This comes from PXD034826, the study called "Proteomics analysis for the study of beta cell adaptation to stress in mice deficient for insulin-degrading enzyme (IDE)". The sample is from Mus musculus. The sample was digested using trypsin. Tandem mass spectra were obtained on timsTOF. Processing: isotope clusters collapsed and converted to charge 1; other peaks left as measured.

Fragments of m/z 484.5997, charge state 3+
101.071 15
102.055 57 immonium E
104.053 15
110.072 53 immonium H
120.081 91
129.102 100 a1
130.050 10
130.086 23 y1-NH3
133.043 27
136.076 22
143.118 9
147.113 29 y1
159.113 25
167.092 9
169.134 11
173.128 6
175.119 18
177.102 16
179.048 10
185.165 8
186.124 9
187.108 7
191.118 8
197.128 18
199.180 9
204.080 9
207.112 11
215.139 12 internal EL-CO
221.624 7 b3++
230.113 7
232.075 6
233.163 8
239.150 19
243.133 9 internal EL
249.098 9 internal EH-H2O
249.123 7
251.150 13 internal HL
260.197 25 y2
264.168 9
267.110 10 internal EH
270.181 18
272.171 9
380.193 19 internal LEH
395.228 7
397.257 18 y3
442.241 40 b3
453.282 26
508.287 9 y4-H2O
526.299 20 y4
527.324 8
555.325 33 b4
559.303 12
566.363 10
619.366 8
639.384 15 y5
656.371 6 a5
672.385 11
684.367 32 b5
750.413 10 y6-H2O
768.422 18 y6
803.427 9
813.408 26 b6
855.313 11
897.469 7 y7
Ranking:
#1 (+57.02)-VRELEELEHLK 45%
#2 VRE(+57.02)LEELEHLK 25%
Too few site-determining ions to place the modification firmly.
Observed mass: 1450.777 Da